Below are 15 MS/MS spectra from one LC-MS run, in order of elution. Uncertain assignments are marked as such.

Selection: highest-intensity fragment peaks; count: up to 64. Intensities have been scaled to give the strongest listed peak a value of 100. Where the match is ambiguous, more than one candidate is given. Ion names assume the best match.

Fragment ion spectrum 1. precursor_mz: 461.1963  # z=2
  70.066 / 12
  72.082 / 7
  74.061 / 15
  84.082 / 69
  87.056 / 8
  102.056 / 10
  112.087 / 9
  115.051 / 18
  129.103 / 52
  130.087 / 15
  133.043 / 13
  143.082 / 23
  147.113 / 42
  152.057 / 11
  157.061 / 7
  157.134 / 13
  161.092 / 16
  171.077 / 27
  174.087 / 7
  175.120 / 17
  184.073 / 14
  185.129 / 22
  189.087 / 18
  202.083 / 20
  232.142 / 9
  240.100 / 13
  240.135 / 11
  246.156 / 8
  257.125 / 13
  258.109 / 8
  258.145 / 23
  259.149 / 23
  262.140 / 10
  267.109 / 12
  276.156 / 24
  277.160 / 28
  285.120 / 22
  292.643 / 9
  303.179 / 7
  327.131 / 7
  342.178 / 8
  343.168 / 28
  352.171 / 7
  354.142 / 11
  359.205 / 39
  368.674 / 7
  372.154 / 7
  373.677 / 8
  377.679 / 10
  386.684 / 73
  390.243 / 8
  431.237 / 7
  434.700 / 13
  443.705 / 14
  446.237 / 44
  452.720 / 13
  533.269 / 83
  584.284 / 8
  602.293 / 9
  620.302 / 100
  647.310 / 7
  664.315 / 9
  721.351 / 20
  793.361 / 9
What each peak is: 175.12 [y1] | 232.14 [y2] | 303.18 [y3] | 431.24 [y4] | 647.31 [y6] | 133.04 [a1] | 74.06 [imm(T)] | 87.06 [imm(N)] | 112.09 [imm(R-NH3)]
Top hit: C[+57.0215]NTDQAGR 80%

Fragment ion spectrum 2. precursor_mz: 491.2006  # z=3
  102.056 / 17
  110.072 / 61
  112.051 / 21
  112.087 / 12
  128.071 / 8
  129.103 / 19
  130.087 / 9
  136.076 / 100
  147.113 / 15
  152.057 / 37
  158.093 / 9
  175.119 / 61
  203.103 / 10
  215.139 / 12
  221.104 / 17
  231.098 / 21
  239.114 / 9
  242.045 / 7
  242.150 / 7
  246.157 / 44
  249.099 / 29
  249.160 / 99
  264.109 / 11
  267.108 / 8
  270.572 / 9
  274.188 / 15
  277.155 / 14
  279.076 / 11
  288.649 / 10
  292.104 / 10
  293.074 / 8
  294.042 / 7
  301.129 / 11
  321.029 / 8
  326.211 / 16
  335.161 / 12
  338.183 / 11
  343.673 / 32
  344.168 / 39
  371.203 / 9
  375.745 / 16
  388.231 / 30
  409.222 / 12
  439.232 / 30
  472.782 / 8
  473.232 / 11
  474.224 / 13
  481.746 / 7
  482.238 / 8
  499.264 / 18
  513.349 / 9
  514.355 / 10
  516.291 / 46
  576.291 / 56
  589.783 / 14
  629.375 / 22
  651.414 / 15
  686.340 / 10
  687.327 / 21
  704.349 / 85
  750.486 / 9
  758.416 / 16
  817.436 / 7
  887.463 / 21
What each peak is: 175.12 [y1] | 274.19 [y2] | 388.23 [y3] | 516.29 [y4] | 629.38 [y5] | 758.42 [y6] | 887.46 [y7] | 293.07 [b4++] | 158.09 [y1-NH3] | 371.20 [y3-NH3] | 499.26 [y4-NH3] | 102.06 [imm(E)] | 110.07 [imm(H)] | 112.09 [imm(R-NH3)]
Top hit: EHQHEEIQNVR with an iron(III) ion in place of three protons (+52.911 Da); the site is not settled 90%

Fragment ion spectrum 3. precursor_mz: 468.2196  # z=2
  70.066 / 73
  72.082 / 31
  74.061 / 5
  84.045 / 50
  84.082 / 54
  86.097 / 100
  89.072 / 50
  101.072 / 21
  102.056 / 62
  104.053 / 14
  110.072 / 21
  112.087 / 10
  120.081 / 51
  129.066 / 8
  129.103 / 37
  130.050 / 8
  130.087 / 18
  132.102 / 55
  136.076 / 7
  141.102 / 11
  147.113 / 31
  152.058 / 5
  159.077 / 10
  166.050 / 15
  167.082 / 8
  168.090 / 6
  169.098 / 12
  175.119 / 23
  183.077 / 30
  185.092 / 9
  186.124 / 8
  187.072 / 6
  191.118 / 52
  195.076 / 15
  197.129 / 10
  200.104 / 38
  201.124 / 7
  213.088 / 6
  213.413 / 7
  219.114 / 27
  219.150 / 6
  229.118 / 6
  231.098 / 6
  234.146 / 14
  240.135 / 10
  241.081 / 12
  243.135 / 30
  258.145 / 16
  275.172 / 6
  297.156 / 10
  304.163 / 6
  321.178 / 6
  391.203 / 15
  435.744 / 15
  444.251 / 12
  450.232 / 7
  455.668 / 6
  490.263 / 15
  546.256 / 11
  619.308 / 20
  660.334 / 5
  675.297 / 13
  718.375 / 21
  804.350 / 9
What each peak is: 132.10 [y1] | 186.12 [b2] | 546.26 [b6] | 675.30 [b7] | 804.35 [b8] | 243.14 [y2-H2O] | 169.10 [b2-NH3] | 84.05 [imm(E-H2O)] | 84.08 [imm(K-NH3)] | 86.10 [imm(L/I)] | 102.06 [imm(E)]
Top hit: KGDSSAEEL 55%

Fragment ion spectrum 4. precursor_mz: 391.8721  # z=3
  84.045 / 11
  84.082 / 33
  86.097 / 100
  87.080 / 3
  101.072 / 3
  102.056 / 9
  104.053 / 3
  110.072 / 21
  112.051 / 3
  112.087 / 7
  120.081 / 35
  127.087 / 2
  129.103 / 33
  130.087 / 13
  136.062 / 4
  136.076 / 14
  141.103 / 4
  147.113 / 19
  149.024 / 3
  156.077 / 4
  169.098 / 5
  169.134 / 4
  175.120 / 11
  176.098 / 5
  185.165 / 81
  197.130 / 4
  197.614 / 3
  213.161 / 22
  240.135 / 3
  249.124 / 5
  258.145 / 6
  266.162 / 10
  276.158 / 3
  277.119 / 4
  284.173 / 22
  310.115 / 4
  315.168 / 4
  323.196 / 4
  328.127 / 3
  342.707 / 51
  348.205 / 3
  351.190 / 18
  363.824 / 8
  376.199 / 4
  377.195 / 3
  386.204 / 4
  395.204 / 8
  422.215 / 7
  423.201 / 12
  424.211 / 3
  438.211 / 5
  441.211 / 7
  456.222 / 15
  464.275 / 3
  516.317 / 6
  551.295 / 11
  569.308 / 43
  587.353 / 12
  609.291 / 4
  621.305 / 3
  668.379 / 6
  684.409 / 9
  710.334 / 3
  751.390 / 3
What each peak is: 147.11 [y1] | 276.16 [y2] | 609.29 [y5] | 710.33 [y6] | 351.19 [b2] | 176.10 [b2++] | 464.28 [b3] | 751.39 [b6] | 376.20 [b6++] | 129.10 [y1-H2O] | 130.09 [y1-NH3] | 258.15 [y2-H2O] | 441.21 [b7-NH3++] | 323.20 [a2] | 386.20 [prec-NH3+++] | 84.05 [imm(E-H2O)] | 84.08 [imm(K-NH3)] | 86.10 [imm(L/I)] | 102.06 [imm(E)] | 110.07 [imm(H)] | 112.09 [imm(R-NH3)] | 120.08 [imm(F)]
Top hit: RH[+57.0215]LTGEFEK 60% / [+57.0215]-RHLTGEFEK 10%

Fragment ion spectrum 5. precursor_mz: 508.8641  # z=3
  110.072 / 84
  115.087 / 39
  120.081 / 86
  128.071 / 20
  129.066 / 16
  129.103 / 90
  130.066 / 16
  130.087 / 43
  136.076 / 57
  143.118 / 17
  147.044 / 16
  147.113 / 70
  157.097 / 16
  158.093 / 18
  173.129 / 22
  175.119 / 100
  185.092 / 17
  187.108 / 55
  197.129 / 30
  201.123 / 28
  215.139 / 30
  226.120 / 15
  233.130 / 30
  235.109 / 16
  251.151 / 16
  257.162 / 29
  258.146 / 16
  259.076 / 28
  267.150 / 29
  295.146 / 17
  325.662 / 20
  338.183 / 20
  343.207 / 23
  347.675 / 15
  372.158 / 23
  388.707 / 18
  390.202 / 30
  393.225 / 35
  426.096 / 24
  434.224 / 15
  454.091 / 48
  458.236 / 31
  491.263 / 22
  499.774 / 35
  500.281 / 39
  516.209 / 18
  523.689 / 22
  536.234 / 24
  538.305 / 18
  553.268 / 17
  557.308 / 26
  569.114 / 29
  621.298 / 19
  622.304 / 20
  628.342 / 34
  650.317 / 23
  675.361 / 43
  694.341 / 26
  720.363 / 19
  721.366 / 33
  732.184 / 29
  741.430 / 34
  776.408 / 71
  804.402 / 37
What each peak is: 147.11 [y1] | 434.22 [y4] | 694.34 [y6] | 347.68 [y6++] | 454.09 [b3] | 569.11 [b4] | 732.18 [b5] | 129.10 [y1-H2O] | 130.09 [y1-NH3] | 258.15 [y2-H2O] | 426.10 [a3] | 136.08 [imm(Y)]
Top hit: DREDYVPYTGEK + an iron(III) ion in place of three protons (+52.911 Da) (site open) 90%

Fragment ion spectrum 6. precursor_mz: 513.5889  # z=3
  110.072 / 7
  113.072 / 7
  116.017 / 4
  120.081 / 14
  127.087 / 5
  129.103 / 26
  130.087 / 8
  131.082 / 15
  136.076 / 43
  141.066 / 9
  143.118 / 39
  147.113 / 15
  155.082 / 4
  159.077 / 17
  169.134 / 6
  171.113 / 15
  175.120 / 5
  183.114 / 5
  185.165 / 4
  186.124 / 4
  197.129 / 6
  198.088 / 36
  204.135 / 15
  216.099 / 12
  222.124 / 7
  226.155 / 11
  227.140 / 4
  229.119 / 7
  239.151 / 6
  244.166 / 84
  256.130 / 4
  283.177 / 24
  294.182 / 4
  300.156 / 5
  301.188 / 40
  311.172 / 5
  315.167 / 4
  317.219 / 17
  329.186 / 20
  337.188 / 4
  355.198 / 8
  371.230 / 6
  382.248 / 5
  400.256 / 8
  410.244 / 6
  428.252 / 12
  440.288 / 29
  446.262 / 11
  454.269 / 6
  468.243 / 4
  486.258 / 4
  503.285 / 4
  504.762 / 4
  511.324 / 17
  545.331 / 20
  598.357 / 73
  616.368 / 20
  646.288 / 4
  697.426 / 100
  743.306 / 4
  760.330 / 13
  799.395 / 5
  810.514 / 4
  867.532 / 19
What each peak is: 147.11 [y1] | 204.14 [y2] | 317.22 [y3] | 446.26 [y4] | 545.33 [y5] | 616.37 [y6] | 371.23 [b3] | 486.26 [b4] | 646.29 [b5] | 760.33 [b6] | 129.10 [y1-H2O] | 130.09 [y1-NH3] | 186.12 [y2-H2O] | 428.25 [y4-H2O] | 598.36 [y6-H2O] | 468.24 [b4-H2O] | 743.31 [b6-NH3] | 300.16 [AVE internal] | 136.08 [imm(Y)]
Top hit: KLEN[+0.9840]C[+57.0215]NYAVELGK 80% / KIEN[+0.9840]C[+57.0215]NYAVELGK 15%

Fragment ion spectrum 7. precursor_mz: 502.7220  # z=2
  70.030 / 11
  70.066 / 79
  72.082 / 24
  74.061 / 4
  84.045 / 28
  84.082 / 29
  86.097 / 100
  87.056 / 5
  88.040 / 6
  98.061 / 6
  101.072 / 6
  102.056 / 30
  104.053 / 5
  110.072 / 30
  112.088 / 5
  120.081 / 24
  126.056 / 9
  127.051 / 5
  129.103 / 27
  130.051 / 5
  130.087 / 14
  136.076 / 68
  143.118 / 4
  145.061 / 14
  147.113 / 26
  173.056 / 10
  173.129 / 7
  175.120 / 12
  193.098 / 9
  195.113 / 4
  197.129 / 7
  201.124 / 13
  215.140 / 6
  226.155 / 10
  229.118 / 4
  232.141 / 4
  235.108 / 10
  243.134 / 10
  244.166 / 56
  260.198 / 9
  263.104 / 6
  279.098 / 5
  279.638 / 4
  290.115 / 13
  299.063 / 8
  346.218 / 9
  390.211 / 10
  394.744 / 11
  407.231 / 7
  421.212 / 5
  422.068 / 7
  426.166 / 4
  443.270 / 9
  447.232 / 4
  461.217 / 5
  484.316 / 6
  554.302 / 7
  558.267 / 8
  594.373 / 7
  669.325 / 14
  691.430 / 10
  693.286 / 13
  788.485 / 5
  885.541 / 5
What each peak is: 147.11 [y1] | 244.17 [y2] | 407.23 [y3] | 554.30 [y4] | 669.33 [y5] | 173.06 [b2] | 129.10 [y1-H2O] | 130.09 [y1-NH3] | 226.16 [y2-H2O] | 88.04 [a1] | 145.06 [a2] | 426.17 [YDF internal] | 70.07 [imm(P)] | 84.08 [imm(K-NH3)] | 120.08 [imm(F)] | 136.08 [imm(Y)]
Top hit: N[+0.9840]GYDFYPK 98%

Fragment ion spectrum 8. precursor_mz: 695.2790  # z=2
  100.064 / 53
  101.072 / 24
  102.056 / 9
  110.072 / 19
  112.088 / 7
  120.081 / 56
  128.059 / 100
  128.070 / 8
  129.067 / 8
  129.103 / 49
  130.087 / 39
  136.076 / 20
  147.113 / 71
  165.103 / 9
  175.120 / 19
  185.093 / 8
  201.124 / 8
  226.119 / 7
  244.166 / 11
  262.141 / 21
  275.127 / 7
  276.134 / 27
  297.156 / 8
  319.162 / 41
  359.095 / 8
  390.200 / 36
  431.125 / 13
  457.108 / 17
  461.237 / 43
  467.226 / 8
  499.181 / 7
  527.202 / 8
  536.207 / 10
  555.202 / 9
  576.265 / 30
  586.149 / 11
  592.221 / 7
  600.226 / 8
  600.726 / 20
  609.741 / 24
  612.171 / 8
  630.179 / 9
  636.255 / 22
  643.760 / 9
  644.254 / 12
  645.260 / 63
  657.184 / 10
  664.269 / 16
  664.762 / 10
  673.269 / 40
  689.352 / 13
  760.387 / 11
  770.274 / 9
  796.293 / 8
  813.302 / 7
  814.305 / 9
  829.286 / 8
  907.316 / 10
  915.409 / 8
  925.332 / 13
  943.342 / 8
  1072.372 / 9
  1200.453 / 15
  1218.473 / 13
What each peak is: 147.11 [y1] | 262.14 [y2] | 319.16 [y3] | 390.20 [y4] | 461.24 [y5] | 576.27 [y6] | 689.35 [y7] | 760.39 [y8] | 630.18 [b5] | 814.31 [b7] | 129.10 [y1-H2O] | 130.09 [y1-NH3] | 1200.45 [y11-NH3] | 600.73 [y11-NH3++] | 612.17 [b5-H2O] | 796.29 [b7-H2O] | 101.07 [imm(Q)] | 120.08 [imm(F)]
Top hit: TAFQEALDAAGDK and an iron(III) ion in place of three protons (+52.911 Da), position not fixed by the fragments 90%

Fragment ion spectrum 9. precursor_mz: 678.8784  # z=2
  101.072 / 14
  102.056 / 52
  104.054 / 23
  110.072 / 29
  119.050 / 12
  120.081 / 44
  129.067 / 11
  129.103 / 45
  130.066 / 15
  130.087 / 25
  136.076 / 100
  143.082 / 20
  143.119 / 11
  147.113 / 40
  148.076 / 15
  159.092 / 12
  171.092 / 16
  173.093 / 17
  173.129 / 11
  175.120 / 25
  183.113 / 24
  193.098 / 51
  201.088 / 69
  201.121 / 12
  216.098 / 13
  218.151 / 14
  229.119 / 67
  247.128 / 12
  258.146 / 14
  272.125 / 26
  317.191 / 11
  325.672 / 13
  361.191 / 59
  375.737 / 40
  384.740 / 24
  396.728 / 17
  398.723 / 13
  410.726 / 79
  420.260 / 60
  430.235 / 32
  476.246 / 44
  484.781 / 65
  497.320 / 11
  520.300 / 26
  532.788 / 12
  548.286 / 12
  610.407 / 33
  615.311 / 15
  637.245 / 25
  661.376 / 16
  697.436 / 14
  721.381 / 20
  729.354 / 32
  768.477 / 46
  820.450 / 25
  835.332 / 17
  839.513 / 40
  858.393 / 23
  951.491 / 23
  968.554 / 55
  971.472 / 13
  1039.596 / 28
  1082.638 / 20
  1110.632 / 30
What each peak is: 247.13 [y2] | 497.32 [b4] | 610.41 [b5] | 697.44 [b6] | 768.48 [b7] | 384.74 [b7++] | 839.51 [b8] | 420.26 [b8++] | 968.55 [b9] | 484.78 [b9++] | 1039.60 [b10] | 520.30 [b10++] | 1110.63 [b11] | 229.12 [y2-H2O] | 729.35 [y8-H2O] | 375.74 [b7-H2O++] | 1082.64 [a11] | 272.13 [AAE internal] | 101.07 [imm(Q)] | 102.06 [imm(E)]
Top hit: RQVLLSAAEAAEV 99%

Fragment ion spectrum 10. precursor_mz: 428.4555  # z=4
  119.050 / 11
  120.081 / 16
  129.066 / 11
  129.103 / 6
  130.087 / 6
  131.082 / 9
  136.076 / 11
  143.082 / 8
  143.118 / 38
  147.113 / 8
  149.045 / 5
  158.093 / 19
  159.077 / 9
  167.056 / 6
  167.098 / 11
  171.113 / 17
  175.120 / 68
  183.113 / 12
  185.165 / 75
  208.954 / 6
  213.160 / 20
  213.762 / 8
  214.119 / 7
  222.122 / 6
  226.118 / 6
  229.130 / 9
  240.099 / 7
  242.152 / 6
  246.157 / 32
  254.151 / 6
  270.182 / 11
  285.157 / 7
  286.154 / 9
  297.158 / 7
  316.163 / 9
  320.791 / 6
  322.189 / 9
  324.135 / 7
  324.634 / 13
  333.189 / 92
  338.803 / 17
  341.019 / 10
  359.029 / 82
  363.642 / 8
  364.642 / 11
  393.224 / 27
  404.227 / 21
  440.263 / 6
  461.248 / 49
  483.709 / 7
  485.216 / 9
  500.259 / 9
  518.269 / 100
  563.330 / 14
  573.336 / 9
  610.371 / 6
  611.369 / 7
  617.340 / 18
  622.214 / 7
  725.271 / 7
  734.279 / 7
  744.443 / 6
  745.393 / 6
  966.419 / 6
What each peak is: 175.12 [y1] | 246.16 [y2] | 333.19 [y3] | 167.10 [y3++] | 404.23 [y4] | 461.25 [y5] | 518.27 [y6] | 617.34 [y7] | 745.39 [y8] | 213.16 [b2] | 270.18 [b3] | 725.27 [b7] | 966.42 [b9] | 158.09 [y1-NH3] | 229.13 [y2-NH3] | 316.16 [y3-NH3] | 222.12 [y5-H2O++] | 500.26 [y6-H2O] | 185.17 [a2] | 129.07 [GA internal] | 131.08 [AS-CO internal] | 143.12 [IG-CO internal] | 159.08 [AS internal] | 171.11 [IG internal] | 214.12 [VGG internal] | 242.15 [LQ internal] | 285.16 [QVG internal]
Top hit: VIGLSSDLQQVGGASAR + an iron(III) ion in place of three protons (+52.911 Da) (site open) 90%

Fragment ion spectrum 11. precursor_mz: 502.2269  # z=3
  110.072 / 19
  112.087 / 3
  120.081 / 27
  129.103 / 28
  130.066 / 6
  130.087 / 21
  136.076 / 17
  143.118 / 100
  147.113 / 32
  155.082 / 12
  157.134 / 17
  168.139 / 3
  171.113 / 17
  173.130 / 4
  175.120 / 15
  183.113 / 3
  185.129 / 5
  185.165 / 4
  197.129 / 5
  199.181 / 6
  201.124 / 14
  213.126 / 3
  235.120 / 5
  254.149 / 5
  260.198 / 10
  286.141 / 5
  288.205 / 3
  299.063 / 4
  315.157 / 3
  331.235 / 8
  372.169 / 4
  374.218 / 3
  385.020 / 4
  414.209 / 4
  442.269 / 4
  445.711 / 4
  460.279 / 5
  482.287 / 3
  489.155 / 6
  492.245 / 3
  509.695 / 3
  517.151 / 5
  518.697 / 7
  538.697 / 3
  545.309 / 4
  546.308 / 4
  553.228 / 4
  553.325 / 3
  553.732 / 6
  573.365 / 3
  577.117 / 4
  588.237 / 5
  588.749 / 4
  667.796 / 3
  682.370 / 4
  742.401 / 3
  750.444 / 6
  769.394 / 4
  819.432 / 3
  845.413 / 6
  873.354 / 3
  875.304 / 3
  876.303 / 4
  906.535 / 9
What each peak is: 147.11 [y1] | 260.20 [y2] | 331.24 [y3] | 460.28 [y4] | 573.37 [y5] | 553.73 [y9++] | 171.11 [b2] | 286.14 [b3] | 129.10 [y1-H2O] | 130.09 [y1-NH3] | 442.27 [y4-H2O] | 143.12 [a2] | 157.13 [AL-CO internal] | 185.13 [AL internal] | 235.12 [PH internal] | 110.07 [imm(H)]
Top hit: AVDIPHMDIEALK + an iron(III) ion in place of three protons (+52.911 Da) (site open) 90%

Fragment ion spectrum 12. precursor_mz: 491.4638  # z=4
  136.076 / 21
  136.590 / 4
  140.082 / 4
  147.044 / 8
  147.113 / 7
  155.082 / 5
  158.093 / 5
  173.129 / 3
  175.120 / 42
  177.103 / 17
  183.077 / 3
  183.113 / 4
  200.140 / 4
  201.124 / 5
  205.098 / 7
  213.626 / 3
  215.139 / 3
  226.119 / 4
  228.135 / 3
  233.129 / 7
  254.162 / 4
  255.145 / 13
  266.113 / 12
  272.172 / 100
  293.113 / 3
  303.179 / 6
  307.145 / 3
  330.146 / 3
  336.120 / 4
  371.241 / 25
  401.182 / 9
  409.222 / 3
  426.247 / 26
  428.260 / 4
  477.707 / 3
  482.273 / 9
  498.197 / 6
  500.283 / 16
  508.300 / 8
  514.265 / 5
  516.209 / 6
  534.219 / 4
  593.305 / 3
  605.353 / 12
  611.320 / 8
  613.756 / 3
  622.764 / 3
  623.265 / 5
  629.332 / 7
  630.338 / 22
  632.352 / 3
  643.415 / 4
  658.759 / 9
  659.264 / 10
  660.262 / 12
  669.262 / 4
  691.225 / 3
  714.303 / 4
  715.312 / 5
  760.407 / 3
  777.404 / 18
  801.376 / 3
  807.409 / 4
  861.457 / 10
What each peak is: 175.12 [y1] | 272.17 [y2] | 136.59 [y2++] | 371.24 [y3] | 500.28 [y4] | 629.33 [y5] | 715.31 [y12++] | 534.22 [b5] | 158.09 [y1-NH3] | 254.16 [y2-H2O] | 255.15 [y2-NH3] | 482.27 [y4-H2O] | 611.32 [y5-H2O] | 266.11 [b3-H2O] | 516.21 [b5-H2O] | 155.08 [GP internal] | 173.13 [SI-CO internal] | 183.11 [SI-H2O internal] | 201.12 [SI internal] | 136.08 [imm(Y)]
Top hit: EGPYSISVLYGDEEVPR + an iron(III) ion in place of three protons (+52.911 Da) (site open) 40%

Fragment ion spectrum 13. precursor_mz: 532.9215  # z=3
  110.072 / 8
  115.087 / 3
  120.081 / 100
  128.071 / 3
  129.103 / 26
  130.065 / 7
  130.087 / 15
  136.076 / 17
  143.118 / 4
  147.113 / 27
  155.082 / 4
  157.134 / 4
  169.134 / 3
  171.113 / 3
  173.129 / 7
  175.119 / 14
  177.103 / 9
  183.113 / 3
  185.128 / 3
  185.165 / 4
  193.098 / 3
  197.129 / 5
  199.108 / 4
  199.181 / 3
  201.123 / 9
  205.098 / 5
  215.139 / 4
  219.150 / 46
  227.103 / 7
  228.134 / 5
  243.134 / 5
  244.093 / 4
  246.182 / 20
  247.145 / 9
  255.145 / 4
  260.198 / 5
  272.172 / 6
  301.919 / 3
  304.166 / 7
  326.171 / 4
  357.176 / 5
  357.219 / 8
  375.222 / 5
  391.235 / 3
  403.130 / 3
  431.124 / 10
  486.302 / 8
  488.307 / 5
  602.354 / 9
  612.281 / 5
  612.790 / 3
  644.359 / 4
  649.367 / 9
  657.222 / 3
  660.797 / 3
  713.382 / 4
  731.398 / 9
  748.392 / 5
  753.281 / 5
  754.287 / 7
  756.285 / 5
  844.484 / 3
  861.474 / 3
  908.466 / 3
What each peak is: 147.11 [y1] | 246.18 [y2] | 375.22 [y3] | 488.31 [y4] | 602.35 [y5] | 731.40 [y6] | 844.48 [y7] | 247.15 [b2] | 304.17 [b3] | 753.28 [b7] | 129.10 [y1-H2O] | 130.09 [y1-NH3] | 357.22 [y3-H2O] | 713.38 [y6-H2O] | 219.15 [a2] | 177.10 [FG-CO internal] | 205.10 [FG internal] | 215.14 [LE-CO internal] | 228.13 [NL internal] | 243.13 [LE internal] | 244.09 [EN internal] | 357.18 [LEN internal] | 120.08 [imm(F)]
Top hit: VFGAPEVLENLEVK with an iron(III) ion in place of three protons (+52.911 Da) (unlocalised) 90%

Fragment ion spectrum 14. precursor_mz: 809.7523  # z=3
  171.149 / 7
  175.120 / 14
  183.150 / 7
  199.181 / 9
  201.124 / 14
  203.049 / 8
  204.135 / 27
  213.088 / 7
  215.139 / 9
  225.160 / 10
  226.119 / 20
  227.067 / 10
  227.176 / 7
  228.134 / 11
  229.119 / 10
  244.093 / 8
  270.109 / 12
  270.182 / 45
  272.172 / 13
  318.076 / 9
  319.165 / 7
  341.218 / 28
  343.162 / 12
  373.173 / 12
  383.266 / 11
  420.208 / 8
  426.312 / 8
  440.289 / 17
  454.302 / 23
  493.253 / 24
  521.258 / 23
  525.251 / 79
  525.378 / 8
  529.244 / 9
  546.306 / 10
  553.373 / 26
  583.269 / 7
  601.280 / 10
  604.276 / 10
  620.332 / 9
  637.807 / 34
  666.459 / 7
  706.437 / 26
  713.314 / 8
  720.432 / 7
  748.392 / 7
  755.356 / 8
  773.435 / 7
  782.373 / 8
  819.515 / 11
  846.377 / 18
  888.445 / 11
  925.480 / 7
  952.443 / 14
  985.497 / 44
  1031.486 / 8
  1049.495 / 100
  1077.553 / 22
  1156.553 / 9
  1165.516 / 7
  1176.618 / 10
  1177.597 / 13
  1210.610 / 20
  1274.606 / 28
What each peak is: 204.14 [y2] | 319.17 [y3] | 420.21 [y4] | 521.26 [y5] | 620.33 [y6] | 748.39 [y7] | 952.44 [y9] | 1049.50 [y10] | 525.25 [y10++] | 1274.61 [y13] | 637.81 [y13++] | 270.18 [b3] | 383.27 [b4] | 454.30 [b5] | 553.37 [b6] | 666.46 [b7] | 888.45 [y9-CH4SO] | 985.50 [y10-CH4SO] | 1031.49 [y10-H2O] | 493.25 [y10-CH4SO++] | 1210.61 [y13-CH4SO] | 1176.62 [y24-H2O++] | 525.38 [a6] | 199.18 [LI-CO internal] | 201.12 [VT internal] | 213.09 [DP internal] | 226.12 [PGA internal] | 227.18 [LI internal] | 228.13 [QV internal] | 229.12 [LD internal] | 270.11 [DPG internal] | 373.17 [DTGV internal] | 529.24 [PGM[+15.9949]QV internal]
Top hit: GVLIAVLDTGVDPGAPGM[+15.9949]QVTTDGK 99%

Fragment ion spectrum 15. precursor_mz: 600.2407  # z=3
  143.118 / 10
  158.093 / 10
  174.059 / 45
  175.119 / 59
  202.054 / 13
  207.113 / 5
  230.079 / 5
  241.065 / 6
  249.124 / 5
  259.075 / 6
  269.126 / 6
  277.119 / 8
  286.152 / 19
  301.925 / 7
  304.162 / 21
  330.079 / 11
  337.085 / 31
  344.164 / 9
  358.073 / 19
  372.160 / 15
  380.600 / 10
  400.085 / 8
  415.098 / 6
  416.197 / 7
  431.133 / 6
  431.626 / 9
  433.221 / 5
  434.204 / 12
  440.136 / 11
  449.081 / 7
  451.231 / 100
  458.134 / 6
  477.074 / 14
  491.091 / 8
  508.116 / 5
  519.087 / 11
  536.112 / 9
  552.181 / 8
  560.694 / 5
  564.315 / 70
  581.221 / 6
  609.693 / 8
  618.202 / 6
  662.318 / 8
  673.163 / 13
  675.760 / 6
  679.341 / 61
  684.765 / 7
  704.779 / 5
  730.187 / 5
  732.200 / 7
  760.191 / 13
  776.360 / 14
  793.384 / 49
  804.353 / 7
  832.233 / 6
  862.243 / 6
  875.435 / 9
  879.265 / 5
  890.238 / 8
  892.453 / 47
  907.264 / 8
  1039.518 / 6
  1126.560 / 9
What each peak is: 175.12 [y1] | 304.16 [y2] | 451.23 [y3] | 564.32 [y4] | 679.34 [y5] | 907.26 [b7] | 560.69 [b9++] | 618.20 [b10++] | 158.09 [y1-NH3] | 286.15 [y2-H2O] | 433.22 [y3-H2O] | 434.20 [y3-NH3] | 662.32 [y5-NH3] | 875.44 [y7-NH3] | 552.18 [b9-NH3++] | 609.69 [b10-NH3++] | 879.27 [a7] | 249.12 [FE-CO internal] | 277.12 [FE internal]
Top hit: FDIEMSMRGDIFER with an iron(III) ion in place of three protons (+52.911 Da); the site is not settled 40%

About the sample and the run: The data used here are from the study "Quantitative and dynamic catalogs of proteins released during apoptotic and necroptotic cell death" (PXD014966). Species of origin: Homo sapiens. Sample details: time: 3 h; method: label-free. Proteins were cut into peptides with trypsin. Fragmentation used: HCD.